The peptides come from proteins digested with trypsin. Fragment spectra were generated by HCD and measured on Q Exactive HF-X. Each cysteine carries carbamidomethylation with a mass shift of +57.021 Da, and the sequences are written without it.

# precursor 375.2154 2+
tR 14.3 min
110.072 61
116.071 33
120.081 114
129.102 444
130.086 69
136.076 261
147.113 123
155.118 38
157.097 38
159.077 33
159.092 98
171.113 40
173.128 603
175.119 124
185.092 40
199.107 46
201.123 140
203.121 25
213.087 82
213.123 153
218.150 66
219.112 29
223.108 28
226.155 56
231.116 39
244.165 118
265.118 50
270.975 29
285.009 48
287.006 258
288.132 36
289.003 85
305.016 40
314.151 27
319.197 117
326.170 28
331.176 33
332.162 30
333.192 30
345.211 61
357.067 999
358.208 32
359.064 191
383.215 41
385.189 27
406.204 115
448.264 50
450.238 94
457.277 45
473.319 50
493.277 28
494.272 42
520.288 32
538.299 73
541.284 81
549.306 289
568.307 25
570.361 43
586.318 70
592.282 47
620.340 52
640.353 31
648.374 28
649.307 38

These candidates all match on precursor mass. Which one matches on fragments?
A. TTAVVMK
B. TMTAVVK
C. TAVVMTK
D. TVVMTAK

Candidate D.

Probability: 99%
Annotation: y_1-H2O at 129.102; y_1-NH3 at 130.086; y_1 at 147.113; a_2 at 173.128; b_2 at 201.123; y_2 at 218.150; int VMT-H2O at 314.151; y_3 at 319.197; int VMT at 332.162; y_4 at 450.238; y_5 at 549.306; y_6 at 648.374